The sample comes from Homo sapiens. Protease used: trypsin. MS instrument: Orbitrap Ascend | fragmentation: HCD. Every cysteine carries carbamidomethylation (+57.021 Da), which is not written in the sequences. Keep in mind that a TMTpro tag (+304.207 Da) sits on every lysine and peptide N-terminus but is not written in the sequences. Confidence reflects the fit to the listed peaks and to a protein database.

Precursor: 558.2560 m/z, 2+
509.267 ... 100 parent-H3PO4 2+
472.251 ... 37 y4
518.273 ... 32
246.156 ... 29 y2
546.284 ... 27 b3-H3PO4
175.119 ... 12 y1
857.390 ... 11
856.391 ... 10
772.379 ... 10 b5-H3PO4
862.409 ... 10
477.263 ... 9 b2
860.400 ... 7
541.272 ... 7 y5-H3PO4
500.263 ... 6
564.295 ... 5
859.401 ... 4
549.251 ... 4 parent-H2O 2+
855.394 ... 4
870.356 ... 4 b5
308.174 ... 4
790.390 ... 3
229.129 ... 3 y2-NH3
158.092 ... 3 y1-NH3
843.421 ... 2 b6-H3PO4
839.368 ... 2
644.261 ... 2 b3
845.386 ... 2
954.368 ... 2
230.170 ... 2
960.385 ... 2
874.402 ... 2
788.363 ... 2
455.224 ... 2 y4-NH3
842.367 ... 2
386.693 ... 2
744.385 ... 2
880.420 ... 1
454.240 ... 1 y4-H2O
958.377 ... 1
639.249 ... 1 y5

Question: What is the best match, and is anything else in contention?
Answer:
#1 GDS[+79.9663]PEAR (0.95)

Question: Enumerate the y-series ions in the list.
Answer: y1, y2, y4 and y5.

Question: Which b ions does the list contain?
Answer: b2, b3 and b5.

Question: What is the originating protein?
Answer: Vinculin (VCL, P18206), residues 454 to 460.